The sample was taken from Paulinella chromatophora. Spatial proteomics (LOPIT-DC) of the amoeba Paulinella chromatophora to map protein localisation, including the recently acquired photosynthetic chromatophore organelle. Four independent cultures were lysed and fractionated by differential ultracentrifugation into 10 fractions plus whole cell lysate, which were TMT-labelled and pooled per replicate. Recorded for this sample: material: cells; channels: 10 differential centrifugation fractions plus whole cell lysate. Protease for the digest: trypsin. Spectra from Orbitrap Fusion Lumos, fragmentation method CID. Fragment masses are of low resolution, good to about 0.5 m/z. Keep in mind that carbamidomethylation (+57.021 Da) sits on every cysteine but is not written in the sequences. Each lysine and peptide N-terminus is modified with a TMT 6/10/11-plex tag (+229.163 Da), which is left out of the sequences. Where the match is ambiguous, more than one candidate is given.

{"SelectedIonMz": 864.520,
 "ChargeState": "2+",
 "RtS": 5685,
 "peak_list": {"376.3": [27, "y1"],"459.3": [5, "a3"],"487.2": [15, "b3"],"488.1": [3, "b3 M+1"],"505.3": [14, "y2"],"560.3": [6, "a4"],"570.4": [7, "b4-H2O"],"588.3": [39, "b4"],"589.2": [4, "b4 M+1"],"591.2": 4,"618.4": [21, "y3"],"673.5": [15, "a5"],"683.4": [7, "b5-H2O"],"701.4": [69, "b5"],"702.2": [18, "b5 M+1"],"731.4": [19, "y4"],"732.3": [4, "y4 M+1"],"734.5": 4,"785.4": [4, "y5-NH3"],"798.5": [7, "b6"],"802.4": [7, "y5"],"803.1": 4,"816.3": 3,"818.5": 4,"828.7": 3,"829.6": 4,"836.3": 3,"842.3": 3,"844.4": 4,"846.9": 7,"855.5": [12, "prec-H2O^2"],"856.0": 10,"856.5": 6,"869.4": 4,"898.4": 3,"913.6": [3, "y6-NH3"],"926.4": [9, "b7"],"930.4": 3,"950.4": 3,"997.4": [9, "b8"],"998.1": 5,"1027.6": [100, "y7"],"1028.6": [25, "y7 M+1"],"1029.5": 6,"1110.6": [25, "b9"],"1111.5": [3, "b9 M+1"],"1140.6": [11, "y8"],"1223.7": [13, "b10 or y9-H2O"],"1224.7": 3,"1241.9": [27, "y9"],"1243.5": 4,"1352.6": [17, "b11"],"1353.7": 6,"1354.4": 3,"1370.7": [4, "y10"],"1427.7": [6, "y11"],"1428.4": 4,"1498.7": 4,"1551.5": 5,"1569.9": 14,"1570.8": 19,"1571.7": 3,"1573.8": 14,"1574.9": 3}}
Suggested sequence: AGETLPQALLEK, confident
PTMs: only the fixed ones; Backbone bonds with an ion: 11 of 11; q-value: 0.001; Observed mass: 1727.025 Da